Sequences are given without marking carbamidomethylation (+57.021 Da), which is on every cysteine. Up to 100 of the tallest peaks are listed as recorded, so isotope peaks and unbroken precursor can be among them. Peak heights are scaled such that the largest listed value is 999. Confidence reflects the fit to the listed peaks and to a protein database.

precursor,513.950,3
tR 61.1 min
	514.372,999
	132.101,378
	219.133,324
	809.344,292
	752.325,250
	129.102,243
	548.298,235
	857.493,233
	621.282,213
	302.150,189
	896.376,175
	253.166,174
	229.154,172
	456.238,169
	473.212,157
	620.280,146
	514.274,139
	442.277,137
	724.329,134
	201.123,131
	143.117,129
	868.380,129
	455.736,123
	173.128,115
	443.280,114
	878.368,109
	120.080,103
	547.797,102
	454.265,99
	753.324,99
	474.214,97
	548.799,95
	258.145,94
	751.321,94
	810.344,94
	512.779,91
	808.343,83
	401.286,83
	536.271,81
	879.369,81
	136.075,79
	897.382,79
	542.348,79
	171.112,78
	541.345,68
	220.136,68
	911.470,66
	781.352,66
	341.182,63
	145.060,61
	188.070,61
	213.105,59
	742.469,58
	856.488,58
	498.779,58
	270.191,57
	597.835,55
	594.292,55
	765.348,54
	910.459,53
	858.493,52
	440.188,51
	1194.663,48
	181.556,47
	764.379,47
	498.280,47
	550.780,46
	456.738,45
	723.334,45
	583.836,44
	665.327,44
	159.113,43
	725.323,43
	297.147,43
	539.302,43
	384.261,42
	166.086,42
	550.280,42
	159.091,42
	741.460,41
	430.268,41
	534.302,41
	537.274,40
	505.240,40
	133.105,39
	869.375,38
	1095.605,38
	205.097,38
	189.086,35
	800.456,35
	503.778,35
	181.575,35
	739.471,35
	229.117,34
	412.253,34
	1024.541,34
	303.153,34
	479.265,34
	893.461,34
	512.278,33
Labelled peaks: y1 132.101, y2 219.133, b2 189.086, b3^2 159.091, b4 430.268, b8 910.459, b8^2 455.736, b9^2 512.278, b10^2 547.797, y2-H2O 201.123, b4-H2O 412.253, y1 13C 133.105, y2 13C 220.136
Interpretation: TSKLVEDHLAVQSL
Conf.: almost certain
Modified residues: none
Calculated monoisotopic mass: 1538.8304 Da
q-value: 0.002
Protein match: 2-oxoglutarate dehydrogenase-like, mitochondrial (OGDHL, Q9ULD0)
Species: Homo sapiens
Termini: one end was not made by the enzyme
Residues the ladder does not order: T1-S2, V5-H8, V11-Q12

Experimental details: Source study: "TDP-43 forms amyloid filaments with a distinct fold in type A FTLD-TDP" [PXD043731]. The sample was obtained from Homo sapiens. The protease here was chymotrypsin. The spectra come from Orbitrap Eclipse, and fragmentation was by HCD.